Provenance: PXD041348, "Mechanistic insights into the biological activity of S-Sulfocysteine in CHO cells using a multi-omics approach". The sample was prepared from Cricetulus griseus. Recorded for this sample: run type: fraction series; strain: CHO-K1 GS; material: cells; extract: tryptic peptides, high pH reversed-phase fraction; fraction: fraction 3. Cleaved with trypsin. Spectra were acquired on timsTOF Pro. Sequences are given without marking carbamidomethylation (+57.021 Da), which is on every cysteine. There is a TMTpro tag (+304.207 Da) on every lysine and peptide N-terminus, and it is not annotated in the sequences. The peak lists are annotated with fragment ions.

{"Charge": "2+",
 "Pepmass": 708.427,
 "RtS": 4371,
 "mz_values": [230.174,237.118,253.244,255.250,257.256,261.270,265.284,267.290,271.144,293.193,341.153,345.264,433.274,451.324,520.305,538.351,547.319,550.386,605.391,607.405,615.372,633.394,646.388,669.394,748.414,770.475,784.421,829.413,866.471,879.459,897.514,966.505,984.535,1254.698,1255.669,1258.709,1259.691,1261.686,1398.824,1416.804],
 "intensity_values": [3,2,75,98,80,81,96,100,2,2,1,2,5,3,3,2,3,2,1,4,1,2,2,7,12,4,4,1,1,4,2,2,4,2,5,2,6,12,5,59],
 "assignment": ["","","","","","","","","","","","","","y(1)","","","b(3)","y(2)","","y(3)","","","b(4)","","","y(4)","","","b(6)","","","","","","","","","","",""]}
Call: NGAVYGVK
Confidence: high, 90%
Could also be: nothing close
Modifications: only the fixed ones | Formula: C52[13C]14H108N12[15N]4O17 | Calculated mass: 1414.8429 Da | Intensity explained: 3% | Cleavages seen: 5 of 7 | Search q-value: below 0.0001 | Residues the ladder does not order: N1-A3
Probable second peptide in the scan: QSIDMSK, 2+, precursor 708.90. Ions: 520.305 (b(2)), 538.351 (y(2)), 633.394 (b(3)), 669.394 (y(3)), 748.414 (b(4)), 784.421 (y(4)), 879.459 (b(5)), 984.535 (y(6))